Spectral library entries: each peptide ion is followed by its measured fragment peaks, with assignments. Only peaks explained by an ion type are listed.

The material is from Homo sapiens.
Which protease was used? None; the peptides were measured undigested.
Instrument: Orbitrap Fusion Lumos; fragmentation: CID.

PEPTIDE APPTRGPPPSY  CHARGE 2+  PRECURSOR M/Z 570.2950
366.166 9 y3
463.218 13 y4
477.245 3 y9-H2O²⁺
479.757 26 b10²⁺
486.250 30 y9²⁺
523.298 16 b5
534.778 63 y10²⁺
580.321 11 b6
617.294 10 y6
677.373 12 b7
774.423 13 b8
953.487 11 y9-H2O
971.494 100 y9
Probability: 99%

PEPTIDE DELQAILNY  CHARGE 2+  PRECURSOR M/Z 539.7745
182.081 4 y1
409.208 77 y3
486.219 4 b4
557.259 5 b5
593.330 3 y5
670.341 100 b6
783.428 3 b7
Probability: 98%

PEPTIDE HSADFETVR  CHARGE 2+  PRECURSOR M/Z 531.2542
225.098 43 b2
375.236 44 y3
393.151 12 b4-H2O
411.162 24 b4
522.254 8 precursor-H2O²⁺
651.346 78 y5
669.262 8 b6-H2O
687.278 7 b6
766.370 42 y6
837.410 100 y7
924.443 90 y8
Probability: 99%